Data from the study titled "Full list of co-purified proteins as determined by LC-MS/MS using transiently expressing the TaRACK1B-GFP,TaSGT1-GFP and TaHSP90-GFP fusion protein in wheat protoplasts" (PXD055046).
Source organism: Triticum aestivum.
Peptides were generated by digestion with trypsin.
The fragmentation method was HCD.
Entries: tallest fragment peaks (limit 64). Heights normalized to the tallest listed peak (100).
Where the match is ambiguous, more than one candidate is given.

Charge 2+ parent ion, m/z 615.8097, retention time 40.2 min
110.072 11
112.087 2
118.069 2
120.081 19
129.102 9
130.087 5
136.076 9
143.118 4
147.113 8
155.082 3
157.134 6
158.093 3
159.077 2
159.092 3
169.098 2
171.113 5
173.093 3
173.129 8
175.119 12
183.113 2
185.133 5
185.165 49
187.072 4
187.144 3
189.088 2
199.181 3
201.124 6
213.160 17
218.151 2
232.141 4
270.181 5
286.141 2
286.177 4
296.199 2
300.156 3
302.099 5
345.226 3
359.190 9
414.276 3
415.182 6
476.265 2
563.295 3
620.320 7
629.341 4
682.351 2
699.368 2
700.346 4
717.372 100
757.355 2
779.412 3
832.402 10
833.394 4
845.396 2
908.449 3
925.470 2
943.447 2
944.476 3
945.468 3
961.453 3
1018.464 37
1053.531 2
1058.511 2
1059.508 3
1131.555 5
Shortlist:
#1 VLGEDPGSMLGR (99%)
Formula: C51H87N15O18S
Calculated monoisotopic mass: 1229.6074 Da
Error: -2.1 ppm
Bonds covered: 11 of 11
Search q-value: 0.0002
Precursor neutral mass: 1229.605 Da
Stretches of unproven order: none
Labelled peaks:
y7: 717.37
a2: 185.17
y10: 1018.46
b2: 213.16
y1: 175.12
y8: 832.40
y7 2+: 359.19
y6: 620.32
internal LGED: 415.18
internal LG: 171.11
b3: 270.18
internal GED: 302.10
y11: 1131.56
internal LG-CO: 143.12
internal GE: 187.07
y2: 232.14
y7-NH3: 700.35
y1-NH3: 158.09
internal PG: 155.08
y9: 961.45
y5: 563.30
internal LGE: 300.16
y3: 345.23
y7-H2O: 699.37
internal GE-CO: 159.08
y4: 476.27
imm. R-NH3: 112.09